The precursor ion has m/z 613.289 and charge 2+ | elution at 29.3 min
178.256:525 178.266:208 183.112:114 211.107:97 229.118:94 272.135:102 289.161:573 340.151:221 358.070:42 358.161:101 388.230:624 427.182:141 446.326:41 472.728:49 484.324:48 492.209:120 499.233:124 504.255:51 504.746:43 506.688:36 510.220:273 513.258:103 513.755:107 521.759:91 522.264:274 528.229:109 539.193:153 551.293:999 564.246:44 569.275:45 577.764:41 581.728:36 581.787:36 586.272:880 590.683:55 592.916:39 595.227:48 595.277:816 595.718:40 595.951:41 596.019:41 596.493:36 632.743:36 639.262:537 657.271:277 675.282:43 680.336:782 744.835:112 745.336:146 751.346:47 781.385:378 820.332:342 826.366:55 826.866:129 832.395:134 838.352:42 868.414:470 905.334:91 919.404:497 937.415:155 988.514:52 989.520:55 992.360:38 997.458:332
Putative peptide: EVESTEYVNR
Confidence: very strong
Mods: none; Molecular formula: C51H80N14O21; Bonds covered: 7 of 9; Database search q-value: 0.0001; Protein match: Caprin-1 (CAPRIN1, Q14444); Observed mass: 1224.563 Da; Residues the ladder does not order: E1-V2, N9-R10
Matched peaks: 211.107 b2-H2O+, 229.118 b2+, 272.135 y2-NH3+, 289.161 y2+, 340.151 b3-H2O+, 358.161 b3+, 388.230 y3+, 427.182 b4-H2O+, 499.233 y8++, 528.229 b5-H2O+, 551.293 y4+, 657.271 b6-H2O+, 675.282 b6+, 680.336 y5+, 781.385 y6+, 820.332 b7-H2O+, 838.352 b7+, 868.414 y7+, 919.404 b8-H2O+, 937.415 b8+, 997.458 y8+

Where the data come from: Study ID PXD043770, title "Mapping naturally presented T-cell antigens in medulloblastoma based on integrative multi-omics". The sample under study is from Homo sapiens. Sample conditions: material: brain tumor tissue; clinical group: medulloblastoma; extract: HLA class I immunoprecipitation (W6/32). No protease digestion was performed before the peptides were measured. Peptides were fragmented with CID and the spectra were recorded on Orbitrap Fusion Lumos.